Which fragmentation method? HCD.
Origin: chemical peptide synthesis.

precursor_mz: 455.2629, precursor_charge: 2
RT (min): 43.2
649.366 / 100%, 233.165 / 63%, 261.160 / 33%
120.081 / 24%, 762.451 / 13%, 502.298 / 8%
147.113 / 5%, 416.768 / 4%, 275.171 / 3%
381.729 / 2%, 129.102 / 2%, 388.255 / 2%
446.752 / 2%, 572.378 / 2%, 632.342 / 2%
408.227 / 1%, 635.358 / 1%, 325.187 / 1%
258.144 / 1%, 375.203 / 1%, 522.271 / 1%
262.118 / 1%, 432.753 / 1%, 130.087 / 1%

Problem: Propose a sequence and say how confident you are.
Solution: FLFNIQK
Probability correct: 99%
Close rivals: -

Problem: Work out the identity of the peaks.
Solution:
| m/z | ion |
|---|---|
| 649.366 | y5 |
| 233.165 | a2 |
| 261.160 | b2 |
| 120.081 | immonium F |
| 762.451 | y6 |
| 502.298 | y4 |
| 147.113 | y1 |
| 275.171 | y2 |
| 381.729 | y6^2 |
| 129.102 | y1-18 |
| 388.255 | y3 |
| 446.752 | prec-17^2 |
| 632.342 | y5-17 |
| 408.227 | b3 |
| 635.358 | b5 |
| 325.187 | y5^2 |
| 258.144 | y2-17 |
| 375.203 | internal LFN |
| 522.271 | b4 |
| 262.118 | internal FN |
| 130.087 | y1-17 |

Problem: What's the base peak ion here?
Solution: The peak at m/z 649.366 is assigned to y5, which represents the last 5 residues (FNIQK), charge 1+.

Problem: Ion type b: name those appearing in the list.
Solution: b2, b3, b4 and b5.

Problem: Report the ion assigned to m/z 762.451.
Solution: Ion y6 is the peak at m/z 762.451: the last 6 residues (LFNIQK), charge 1+.

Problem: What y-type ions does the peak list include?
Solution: y1, y2, y3, y4, y5 and y6.